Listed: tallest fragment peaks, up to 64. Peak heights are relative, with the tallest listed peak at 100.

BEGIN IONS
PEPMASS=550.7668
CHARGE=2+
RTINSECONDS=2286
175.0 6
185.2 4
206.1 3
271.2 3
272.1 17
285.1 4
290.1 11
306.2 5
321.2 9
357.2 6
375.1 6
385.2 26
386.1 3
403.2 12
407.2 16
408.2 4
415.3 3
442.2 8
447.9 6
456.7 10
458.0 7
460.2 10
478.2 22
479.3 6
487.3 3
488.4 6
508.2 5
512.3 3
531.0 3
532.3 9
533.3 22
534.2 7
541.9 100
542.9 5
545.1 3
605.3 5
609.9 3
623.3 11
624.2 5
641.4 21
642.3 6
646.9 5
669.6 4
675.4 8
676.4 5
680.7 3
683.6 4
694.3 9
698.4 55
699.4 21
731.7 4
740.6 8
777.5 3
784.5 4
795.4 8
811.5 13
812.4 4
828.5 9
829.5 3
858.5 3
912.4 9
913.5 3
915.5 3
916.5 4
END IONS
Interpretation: GMTIGYATMR [near certain]
Modifications: none | Elemental formula: C46H77N13O14S2 | Monoisotopic mass: 1099.5154 Da | Share of listed intensity explained: 70% | Cleavages seen: 7 of 9 | Organism: Cutibacterium granulosum | Measured neutral mass: 1099.519 Da | Residues the ladder does not order: G1-M2, M9-R10
Peak assignments: 541.9 (precursor-H2O^2); 698.4 (y6); 385.2 (b4-H2O); 478.2 (y4); 699.4 (y6 M+1); 641.4 (y5); 272.1 (b3-H2O); 407.2 (y3); 811.5 (y7); 403.2 (b4); 290.1 (b3); 623.3 (b6); 456.7 (y8^2); 460.2 (b5); 321.2 (y5^2); 694.3 (b7); 912.4 (y8); 442.2 (b5-H2O); 795.4 (b8); 479.3 (y4 M+1); 642.3 (y5 M+1); 306.2 (y2); 624.2 (b6 M+1); 605.3 (b6-H2O); 812.4 (y7 M+1); 408.2 (y3 M+1); 913.5 (y8 M+1); 386.1 (b4-H2O M+1); 777.5 (b8-H2O)

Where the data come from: Species sampled: Cutibacterium granulosum DSM 20700. The proteins had been digested by trypsin. The fragmentation method was CID, and the measurements were made on Orbitrap Fusion Lumos. Fragment masses are of low resolution, good to about 0.5 m/z.